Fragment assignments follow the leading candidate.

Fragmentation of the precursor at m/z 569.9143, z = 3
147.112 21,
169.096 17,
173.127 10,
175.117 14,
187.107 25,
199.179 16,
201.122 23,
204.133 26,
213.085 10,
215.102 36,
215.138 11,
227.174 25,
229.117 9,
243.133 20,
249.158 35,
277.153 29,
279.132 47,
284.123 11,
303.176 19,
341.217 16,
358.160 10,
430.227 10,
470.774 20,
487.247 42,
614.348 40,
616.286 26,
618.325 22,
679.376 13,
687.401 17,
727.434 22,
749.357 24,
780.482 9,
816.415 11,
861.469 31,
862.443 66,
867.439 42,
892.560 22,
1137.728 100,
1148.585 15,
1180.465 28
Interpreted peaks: 147.112 is y1 +K; 204.133 is y2 +G; 430.227 is y4 +PE; 487.247 is y5 +G; 616.286 is y6 +E; 1180.465 is y11; 215.102 is b2 +VD; 187.107 is a2; 284.123 is int. EGP; 358.160 is int. DIE
Call: VDIEAPDVSLEGPEGK + an iron(III) ion in place of three protons (+52.911 Da) (site open)
Estimated confidence: 0.90
Not ruled out: nothing close
Protein's organism: Homo sapiens

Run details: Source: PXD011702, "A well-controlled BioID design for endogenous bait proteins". Sample origin: Homo sapiens. Digestion was done with trypsin. MS used: Q Exactive. These are deconvoluted peaks, so an ion of higher charge, the precursor included, can appear at its 1+ m/z.